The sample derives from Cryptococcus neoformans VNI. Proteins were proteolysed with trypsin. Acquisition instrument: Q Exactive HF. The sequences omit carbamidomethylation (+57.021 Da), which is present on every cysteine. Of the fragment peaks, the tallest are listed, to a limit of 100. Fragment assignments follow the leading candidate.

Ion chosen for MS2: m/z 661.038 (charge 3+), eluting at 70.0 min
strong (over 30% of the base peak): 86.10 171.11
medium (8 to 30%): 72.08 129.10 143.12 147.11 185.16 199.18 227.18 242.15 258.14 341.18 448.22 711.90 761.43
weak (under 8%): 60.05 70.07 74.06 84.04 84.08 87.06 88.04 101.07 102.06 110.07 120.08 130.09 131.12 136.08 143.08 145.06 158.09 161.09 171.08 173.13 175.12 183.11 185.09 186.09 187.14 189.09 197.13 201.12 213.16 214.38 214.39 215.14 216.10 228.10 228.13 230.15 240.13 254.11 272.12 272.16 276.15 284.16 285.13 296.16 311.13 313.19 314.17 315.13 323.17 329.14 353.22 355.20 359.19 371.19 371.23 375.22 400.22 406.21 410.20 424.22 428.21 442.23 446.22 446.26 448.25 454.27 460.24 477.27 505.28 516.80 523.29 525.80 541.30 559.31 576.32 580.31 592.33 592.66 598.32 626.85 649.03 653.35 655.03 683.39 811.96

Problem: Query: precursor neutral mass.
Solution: 1980.092 Da, which is the difference m/z − 1.00728 multiplied by 3.

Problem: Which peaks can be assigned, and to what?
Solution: 147.11: y1 +K, 74.06: y1(2+), 276.15: y2 +E, 375.22: y3 +V, 446.26: y4 +A, 477.27: y9(2+), 525.80: y10(2+) +P, 576.32: y11(2+) +T, 626.85: y12(2+) +T, 683.39: y13(2+) +I, 711.90: y14(2+) +G, 761.43: y15(2+) +V, 811.96: y16(2+) +T, 171.11: b2 +LG, 258.14: b3 +S, 359.19: b4 +T, 460.24: b5 +T, 559.31: b6 +V, 129.10: y1-H2O, 130.09: y1-NH3, 371.23: y7-H2O(2+), 516.80: y10-H2O(2+), 240.13: b3-H2O, 341.18: b4-H2O, 442.23: b5-H2O, 541.30: b6-H2O, 598.32: b7-H2O, 653.35: b14-H2O(2+), 143.12: a2, 230.15: a3, 655.03: precursor-H2O(3+), 145.06: internal GS, 161.09: internal ST-CO, 171.08: internal ST-H2O, 173.13: internal TV-CO, 183.11: internal TV-H2O, 185.16: internal VL-CO, 187.14: internal IT-CO, 189.09: internal ST, 197.13: internal IT-H2O, 201.12: internal TV, 213.16: internal VL, 215.14: internal IT, 272.16: internal GIT, 60.05: S immonium, 70.07: P immonium, 72.08: V immonium, 84.04: E-H2O immonium, 84.08: K-NH3 immonium, 86.10: L/I immonium, 102.06: E immonium, 110.07: H immonium

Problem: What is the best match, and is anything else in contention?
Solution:
#1 LGSTTVGITTPHGTVLAVEK (99%)

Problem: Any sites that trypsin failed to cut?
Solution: The peptide contains none.

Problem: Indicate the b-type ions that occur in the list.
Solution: b2, b3, b4, b5 and b6.

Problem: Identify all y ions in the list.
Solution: y1, y2, y3, y4, y9, y10, y11, y12, y13, y14, y15 and y16.